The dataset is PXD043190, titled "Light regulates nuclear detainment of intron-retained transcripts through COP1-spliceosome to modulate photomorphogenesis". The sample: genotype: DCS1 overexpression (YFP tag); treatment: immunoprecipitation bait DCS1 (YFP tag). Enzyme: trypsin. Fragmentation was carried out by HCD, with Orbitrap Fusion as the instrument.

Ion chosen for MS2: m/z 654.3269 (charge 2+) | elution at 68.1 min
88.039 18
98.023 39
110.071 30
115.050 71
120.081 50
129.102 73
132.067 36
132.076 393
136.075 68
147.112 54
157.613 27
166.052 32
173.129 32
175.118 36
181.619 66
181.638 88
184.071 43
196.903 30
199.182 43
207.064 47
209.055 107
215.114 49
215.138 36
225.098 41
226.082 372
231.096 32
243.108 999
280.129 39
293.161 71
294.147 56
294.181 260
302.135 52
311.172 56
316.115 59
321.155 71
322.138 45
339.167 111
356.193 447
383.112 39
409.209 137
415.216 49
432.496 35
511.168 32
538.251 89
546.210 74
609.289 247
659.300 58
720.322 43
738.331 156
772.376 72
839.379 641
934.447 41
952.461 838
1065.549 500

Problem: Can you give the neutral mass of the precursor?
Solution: 1306.639 Da, from (m/z − 1.00728) × 2.

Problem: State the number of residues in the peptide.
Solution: 11 residues.

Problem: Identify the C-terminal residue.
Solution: Lysine, K.

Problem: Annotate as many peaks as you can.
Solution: b(2) = 243.108, y(8) = 952.461, y(7) = 839.379, y(9) = 1065.549, b(3) = 356.193, b(2)-NH3 = 226.082, y(2) = 294.181, y(5) = 609.289, y(6) = 738.331, y(3) = 409.209, b(3)-NH3 = 339.167, y(4) = 538.251, y(1)-H2O = 129.102, AED internal = 316.115, y(1) = 147.112, TEA internal = 302.135, imm F = 120.081, a(2) = 215.114, ITEA internal = 415.216, y(6)-H2O = 720.322, b(2)-H2O = 225.098, y(8)-H2O = 934.447, IT internal = 215.138, TE internal = 231.096, imm D = 88.039

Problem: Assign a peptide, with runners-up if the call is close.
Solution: NQIITEAEDFK (confident, 99%)